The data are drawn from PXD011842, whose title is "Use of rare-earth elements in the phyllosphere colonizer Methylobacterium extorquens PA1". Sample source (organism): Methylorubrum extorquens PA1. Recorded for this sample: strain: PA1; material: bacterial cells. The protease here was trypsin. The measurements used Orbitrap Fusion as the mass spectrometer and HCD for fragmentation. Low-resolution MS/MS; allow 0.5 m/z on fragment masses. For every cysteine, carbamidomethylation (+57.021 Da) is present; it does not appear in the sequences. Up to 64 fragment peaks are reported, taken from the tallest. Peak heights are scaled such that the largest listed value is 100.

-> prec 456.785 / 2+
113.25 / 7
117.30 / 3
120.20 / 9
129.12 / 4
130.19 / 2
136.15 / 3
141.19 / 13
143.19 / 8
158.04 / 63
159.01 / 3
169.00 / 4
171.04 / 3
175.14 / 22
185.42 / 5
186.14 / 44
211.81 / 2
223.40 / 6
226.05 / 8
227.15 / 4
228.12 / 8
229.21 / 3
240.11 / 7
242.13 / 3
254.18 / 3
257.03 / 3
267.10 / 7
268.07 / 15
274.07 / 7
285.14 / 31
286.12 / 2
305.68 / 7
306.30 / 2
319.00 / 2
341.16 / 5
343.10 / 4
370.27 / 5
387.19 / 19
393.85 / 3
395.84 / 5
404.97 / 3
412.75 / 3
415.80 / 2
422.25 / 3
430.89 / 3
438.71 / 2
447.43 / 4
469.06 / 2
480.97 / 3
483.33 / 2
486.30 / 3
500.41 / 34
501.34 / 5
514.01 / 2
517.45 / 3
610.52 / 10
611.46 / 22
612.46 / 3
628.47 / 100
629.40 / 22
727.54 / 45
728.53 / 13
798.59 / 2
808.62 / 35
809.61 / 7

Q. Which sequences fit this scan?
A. NAVQLLVR
ID confidence: 99%

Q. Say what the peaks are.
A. 158.04 = a2, 169.00 = b2-17, 175.14 = y1, 186.14 = b2, 267.10 = b3-18, 268.07 = b3-17, 285.14 = b3, 370.27 = y3-17, 387.19 = y3, 483.33 = y4-17, 500.41 = y4, 501.34 = y4 M+1, 611.46 = y5-17 or a6, 628.47 = y5, 629.40 = y5 M+1, 727.54 = y6, 728.53 = y6 M+1, 798.59 = y7

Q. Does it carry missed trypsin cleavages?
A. No missed cleavages.